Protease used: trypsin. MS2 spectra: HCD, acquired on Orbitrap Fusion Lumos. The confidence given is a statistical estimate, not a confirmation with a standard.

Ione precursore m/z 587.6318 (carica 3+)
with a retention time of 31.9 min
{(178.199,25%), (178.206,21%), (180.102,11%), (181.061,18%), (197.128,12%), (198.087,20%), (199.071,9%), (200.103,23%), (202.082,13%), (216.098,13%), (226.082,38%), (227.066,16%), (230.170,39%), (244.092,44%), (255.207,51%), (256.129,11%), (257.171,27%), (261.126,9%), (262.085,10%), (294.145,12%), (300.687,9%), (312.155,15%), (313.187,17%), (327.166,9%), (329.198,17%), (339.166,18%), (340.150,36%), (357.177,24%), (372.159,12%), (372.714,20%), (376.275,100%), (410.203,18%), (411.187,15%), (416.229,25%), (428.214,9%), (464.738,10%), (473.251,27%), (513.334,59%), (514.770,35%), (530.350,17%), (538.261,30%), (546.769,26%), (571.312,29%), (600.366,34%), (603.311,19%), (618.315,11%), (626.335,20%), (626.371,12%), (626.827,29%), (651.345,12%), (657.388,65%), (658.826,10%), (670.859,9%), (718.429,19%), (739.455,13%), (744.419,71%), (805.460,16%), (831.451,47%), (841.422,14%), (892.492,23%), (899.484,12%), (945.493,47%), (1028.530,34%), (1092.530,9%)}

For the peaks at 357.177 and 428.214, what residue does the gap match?
A residue mass of 71.037, that of alanine (A), matches the observed gap of 71.037.

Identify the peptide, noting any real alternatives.
- QDLAQLM(ox)NSSGSHK(tmt), 0.99

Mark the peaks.
- int. AQ, 200.103
- int. NS, 202.082
- a2, 216.098
- b2-H2O, 226.082
- b2-NH3, 227.066
- intact tag, 230.170
- b2, 244.092
- y2^2, 257.171
- int. LM(ox), 261.126
- int. M(ox)N, 262.085
- y3^2, 300.687
- int. LAQ, 313.187
- y4^2, 329.198
- b3-H2O, 339.166
- b3-NH3, 340.150
- b3, 357.177
- y5^2, 372.714
- y1, 376.275
- b4-H2O, 410.203
- b4-NH3, 411.187
- y6^2, 416.229
- b4, 428.214
- y7-NH3^2, 464.738
- y7^2, 473.251
- y2, 513.334
- y8-CH4SO^2, 514.770
- b5-H2O, 538.261
- y8^2, 546.769
- y9-CH4SO^2, 571.312
- y3, 600.366
- y9^2, 603.311
- b6-H2O, 651.345
- y4, 657.388
- y10-NH3^2, 658.826
- y5, 744.419
- y6, 831.451
- y7, 945.493
- y8-CH4SO, 1028.530
- y8, 1092.530

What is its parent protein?
COP9 signalosome complex subunit 4 (Cops4, O88544), residues 7 to 20.